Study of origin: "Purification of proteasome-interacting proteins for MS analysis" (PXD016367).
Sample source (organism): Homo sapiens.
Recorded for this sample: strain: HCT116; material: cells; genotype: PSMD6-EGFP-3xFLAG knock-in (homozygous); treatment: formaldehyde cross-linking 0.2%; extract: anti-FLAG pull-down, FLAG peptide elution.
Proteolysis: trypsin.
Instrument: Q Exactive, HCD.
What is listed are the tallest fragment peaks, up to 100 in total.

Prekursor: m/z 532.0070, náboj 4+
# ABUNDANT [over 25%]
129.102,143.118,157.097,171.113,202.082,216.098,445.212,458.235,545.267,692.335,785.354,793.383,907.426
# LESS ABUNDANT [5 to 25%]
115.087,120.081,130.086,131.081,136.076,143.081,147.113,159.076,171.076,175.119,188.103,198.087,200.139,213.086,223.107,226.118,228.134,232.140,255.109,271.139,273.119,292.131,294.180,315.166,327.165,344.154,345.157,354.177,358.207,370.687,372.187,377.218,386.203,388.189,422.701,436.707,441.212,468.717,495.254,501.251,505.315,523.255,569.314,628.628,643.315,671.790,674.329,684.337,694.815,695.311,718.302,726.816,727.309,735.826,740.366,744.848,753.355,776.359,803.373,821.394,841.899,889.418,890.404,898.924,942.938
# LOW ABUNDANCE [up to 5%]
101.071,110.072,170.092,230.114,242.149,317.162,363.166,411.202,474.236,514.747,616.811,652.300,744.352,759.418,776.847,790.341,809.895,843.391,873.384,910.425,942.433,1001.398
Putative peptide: VAASNIVQM[+31.9898]KDDHDKM[+15.9949]FK [high, 85%] / other [very low, 15%]
Modifications: dioxidation on M9 and oxidation on M16 | Theoretical neutral mass: 2123.9980 Da | Mass error: +0.4 ppm | Share of listed intensity explained: 41% | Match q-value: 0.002 | Source protein: Proteasome subunit beta type-2 (PSMB2, P49721) | Position in protein: 20-37 | Taxon: Homo sapiens | Stretches of unproven order: V1-A2, M9-D11
Explained peaks: 147.113 [y_1] | 294.180 [y_2] | 441.212 [y_3] | 569.314 [y_4] | 684.337 [y_5] | 821.394 [y_6] | 411.202 [y_6^2+] | 468.717 [y_7^2+] | 671.790 [y_10^2+] | 735.826 [y_11^2+] | 785.354 [y_12^2+] | 841.899 [y_13^2+] | 898.924 [y_14^2+] | 942.433 [y_15^2+] | 628.628 [y_15^3+] | 652.300 [y_16^3+] | 171.113 [b_2] | 242.149 [b_3] | 129.102 [y_1-18] | 130.086 [y_1-17] | 377.218 [y_3-64] | 505.315 [y_4-64] | 726.816 [y_11-18^2+] | 727.309 [y_11-17^2+] | 753.355 [y_12-64^2+] | 776.359 [y_12-18^2+] | 776.847 [y_12-17^2+] | 809.895 [y_13-64^2+] | 890.404 [y_14-17^2+] | 907.426 [b_16-18^2+] | 143.118 [a_2] | 230.114 [internal AAS] | 255.109 [internal ASN-18] | 273.119 [internal ASN] | 315.166 [internal SNI] | 344.154 [internal AASN] | 386.203 [internal ASNI] | 101.071 [imm Q] | 110.072 [imm H] | 120.081 [imm F] | 942.938 [y_15^2+ 13C]